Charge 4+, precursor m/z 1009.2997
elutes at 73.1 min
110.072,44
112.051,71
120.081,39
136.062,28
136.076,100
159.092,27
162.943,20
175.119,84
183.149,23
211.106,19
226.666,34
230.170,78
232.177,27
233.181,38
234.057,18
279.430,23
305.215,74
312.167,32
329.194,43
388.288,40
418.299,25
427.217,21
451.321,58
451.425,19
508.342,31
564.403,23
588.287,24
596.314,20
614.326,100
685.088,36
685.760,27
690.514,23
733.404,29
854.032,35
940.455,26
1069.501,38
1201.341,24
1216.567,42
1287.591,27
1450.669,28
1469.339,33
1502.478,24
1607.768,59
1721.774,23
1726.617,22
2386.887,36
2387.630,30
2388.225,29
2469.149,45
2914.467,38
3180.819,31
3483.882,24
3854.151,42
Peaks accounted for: 175.119 is y1 +R | 329.194 is y3 +PG | 614.326 is y6 +PST | 940.455 is y8 +YY | 1069.501 is y9 +E | 1216.567 is y10 +F | 1287.591 is y11 +A | 1450.669 is y12 +Y | 1721.774 is y15 +DGV | 733.404 is b4 | 685.088 is b10^3 | 312.167 is y3-17 | 596.314 is y6-18 | 120.081 is immonium F | 136.076 is immonium Y | 305.215 is intact tag
Best candidate: (tmtpro)-GLEELVK(tmtpro)QK(tmtpro)DFLDGVYAFEYYPSTPGR (90%)
Modified residues: a TMTpro tag on the N-terminus, a TMTpro tag on K7 and a TMTpro tag on K9; Elemental formula: C169[13C]21H288N36[15N]6O53; Calculated mass: 4033.1659 Da; Mass error: +1.0 ppm; Backbone bonds with an ion: 11 of 26; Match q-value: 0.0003; From protein: Filamin-B (FLNB, O75369); Residues: 496-522; Protein's organism: Homo sapiens; Measured neutral mass: 4033.170 Da

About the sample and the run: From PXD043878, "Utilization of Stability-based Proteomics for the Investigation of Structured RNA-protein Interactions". Sample origin: Homo sapiens. Experimental condition: strain: LNCaP; material: nuclear lysate. Peptides were produced with trypsin as the protease. Setup: Orbitrap Exploris 480, HCD.